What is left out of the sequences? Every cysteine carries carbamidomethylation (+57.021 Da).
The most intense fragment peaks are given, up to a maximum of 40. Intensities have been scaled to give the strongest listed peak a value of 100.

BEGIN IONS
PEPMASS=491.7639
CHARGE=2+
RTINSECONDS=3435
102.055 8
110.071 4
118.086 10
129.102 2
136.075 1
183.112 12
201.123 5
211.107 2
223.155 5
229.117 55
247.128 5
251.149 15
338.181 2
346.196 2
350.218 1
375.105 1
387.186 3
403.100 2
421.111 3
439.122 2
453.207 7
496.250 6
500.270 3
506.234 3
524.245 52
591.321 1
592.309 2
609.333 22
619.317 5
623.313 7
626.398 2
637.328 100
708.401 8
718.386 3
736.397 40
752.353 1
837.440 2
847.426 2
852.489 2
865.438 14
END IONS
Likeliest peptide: HLSDAIVEV
Confidence in the match: firm, 99%
PTMs: none
Elemental formula: C43H71N11O15
Calculated monoisotopic mass: 981.5131 Da
Bond coverage: 7 of 8
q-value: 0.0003
Protein: Late secretory pathway protein AVL9 homolog (AVL9, Q8NBF6)
Location: 443-451
Measured neutral mass: 981.513 Da
Order not fixed by the main ion series: H1-L2
Fragment assignments: 637.33 is b6; 229.12 is y2-H2O; 524.25 is b5; 736.40 is b7; 609.33 is a6; 251.15 is b2; 865.44 is b8; 183.11 is int LS-H2O; 118.09 is y1; 708.40 is a7; 102.06 is imm(E); 453.21 is b4; 496.25 is a5; 619.32 is b6-H2O; 201.12 is int LS; 223.16 is a2; 247.13 is y2; 110.07 is imm(H); 506.23 is b5-H2O; 387.19 is int LSDA; 718.39 is b7-H2O; 837.44 is a8; 346.20 is y3; 338.18 is b3; 847.43 is b8-H2O

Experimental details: Sample conditions: organism: Homo sapiens infected with Mycobacterium bovis BCG; strain: THP-1; material: macrophage-like cells (PMA-differentiated); treatment: infection with BCG-GFP; extract: HLA class I-bound peptides (W6/32 immunoprecipitation); fraction: pooled odd HPLC fractions. Keep in mind that nobody digested this sample with a protease before measuring it. Note that the instrument was Orbitrap Fusion Lumos.